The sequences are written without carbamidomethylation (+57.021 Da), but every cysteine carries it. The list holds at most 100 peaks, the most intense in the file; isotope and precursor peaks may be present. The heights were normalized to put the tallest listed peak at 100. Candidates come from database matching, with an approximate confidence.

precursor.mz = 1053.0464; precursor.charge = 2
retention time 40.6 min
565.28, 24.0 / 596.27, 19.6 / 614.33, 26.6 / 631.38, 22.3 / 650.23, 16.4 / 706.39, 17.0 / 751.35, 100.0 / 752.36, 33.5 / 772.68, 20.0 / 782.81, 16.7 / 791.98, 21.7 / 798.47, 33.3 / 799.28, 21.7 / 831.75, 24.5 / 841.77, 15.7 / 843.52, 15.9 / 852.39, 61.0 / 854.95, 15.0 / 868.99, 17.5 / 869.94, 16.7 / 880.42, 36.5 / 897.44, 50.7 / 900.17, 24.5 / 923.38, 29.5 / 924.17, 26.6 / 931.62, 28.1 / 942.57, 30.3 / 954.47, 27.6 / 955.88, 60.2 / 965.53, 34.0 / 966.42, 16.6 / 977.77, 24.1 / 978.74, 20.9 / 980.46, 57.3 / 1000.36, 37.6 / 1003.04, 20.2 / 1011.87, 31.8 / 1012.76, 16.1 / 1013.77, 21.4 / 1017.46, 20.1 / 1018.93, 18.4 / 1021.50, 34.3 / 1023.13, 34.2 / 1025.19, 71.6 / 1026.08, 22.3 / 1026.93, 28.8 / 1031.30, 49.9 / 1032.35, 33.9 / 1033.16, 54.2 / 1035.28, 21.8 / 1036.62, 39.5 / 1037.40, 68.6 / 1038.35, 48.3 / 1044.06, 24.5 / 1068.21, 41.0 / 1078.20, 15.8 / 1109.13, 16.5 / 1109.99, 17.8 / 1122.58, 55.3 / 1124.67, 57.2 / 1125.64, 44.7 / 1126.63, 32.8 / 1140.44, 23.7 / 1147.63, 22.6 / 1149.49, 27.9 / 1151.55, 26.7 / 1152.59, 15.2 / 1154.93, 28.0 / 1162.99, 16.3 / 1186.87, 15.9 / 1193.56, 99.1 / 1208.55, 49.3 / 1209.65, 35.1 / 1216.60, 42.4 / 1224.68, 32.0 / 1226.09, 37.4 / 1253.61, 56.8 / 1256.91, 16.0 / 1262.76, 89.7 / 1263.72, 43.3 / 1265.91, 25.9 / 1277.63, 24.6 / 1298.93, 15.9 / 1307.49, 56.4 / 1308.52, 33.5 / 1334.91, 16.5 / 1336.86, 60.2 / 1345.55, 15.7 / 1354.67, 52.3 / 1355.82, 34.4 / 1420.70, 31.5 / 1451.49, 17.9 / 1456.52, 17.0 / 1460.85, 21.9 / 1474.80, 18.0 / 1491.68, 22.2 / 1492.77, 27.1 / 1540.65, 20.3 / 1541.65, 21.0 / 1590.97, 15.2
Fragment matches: 565.28 is y5, 751.35 is y7, 852.39 is y8, 965.53 is y9, 1151.55 is y11, 1208.55 is y12, 1420.70 is y14, 1491.68 is y15, 1590.97 is y16, 931.62 is y19(2+), 614.33 is b6, 798.47 is b8, 897.44 is b9, 954.47 is b10, 1140.44 is b12, 1253.61 is b13, 1354.67 is b14, 1540.65 is b16, 880.42 is b9-NH3, 1122.58 is b12-H2O, 1044.06 is parent-H2O(2+), 752.36 is y7+i, 799.28 is b8+i, 966.42 is y9+i, 1152.59 is y11+i, 1209.65 is y12+i, 1355.82 is b14+i, 1541.65 is b16+i
Peptide call: DQDGVVAIVGSVLTGESM[Oxidation]AIK
Probability correct: 99%
Other possibilities: none found
Elemental formula: C89H153N23O33S | Calculated monoisotopic mass: 2104.0722 Da | Share of listed intensity explained: 30% | Cleavages seen: 11 of 20

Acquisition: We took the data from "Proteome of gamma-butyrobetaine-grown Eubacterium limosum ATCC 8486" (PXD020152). The sample comes from Eubacterium limosum. Sample conditions: strain: ATCC 8486; genome: CP019962.1; material: cells; treatment: gamma-butyrobetaine as growth substrate; dose: 50 mM; medium: defined anaerobic low salt medium. Proteolysis was carried out with trypsin. The mass spectrometer used for acquisition was Orbitrap Fusion. Fragments were measured at unit resolution, so match them within 0.5 m/z.